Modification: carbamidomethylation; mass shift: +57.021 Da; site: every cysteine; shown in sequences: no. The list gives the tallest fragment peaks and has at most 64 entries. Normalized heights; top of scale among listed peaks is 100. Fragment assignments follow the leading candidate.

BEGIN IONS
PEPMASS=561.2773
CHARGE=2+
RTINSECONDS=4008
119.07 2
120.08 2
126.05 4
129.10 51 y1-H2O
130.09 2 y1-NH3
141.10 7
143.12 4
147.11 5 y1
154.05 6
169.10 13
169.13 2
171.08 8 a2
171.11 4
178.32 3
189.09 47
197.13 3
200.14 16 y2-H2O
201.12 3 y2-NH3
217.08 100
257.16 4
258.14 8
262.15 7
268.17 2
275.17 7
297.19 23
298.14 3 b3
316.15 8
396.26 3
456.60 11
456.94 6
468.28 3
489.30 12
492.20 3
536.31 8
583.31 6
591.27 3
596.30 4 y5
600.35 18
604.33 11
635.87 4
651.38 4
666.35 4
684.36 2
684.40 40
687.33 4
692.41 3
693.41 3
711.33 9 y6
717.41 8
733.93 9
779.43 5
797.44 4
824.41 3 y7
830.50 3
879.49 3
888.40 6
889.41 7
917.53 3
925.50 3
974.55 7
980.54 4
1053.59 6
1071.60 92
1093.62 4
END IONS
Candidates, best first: {"[Gln->pyro-Glu]-QSVLDSYQAK": "highly likely"}
Modified residues: cyclisation to pyroglutamate on the N-terminus; Calculated mass: 1120.5401 Da; Mass error: -0.0 ppm; Share of listed intensity explained: 15%; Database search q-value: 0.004; Measured neutral mass: 1120.540 Da; Order not fixed by the main ion series: Q1-V3, S6-A9
Probably mixed in: SEVPAKPGSLLDTIQK (3+, m/z 561.65): b2 (217.08), y2 (275.17), b3 (316.15), y4 (489.30), y5 (604.33), y6 (717.41), y7 (830.50), y8 (917.53), y9 (974.55), y10 (1071.60)

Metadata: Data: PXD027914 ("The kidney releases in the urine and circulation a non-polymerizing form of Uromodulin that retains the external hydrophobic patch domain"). Sample conditions: organism: Homo sapiens; method: Orbitrap Fusion Lumos, trypsin digest, EThcD. Proteolysis was carried out with trypsin. The peptide ions were fragmented by HCD.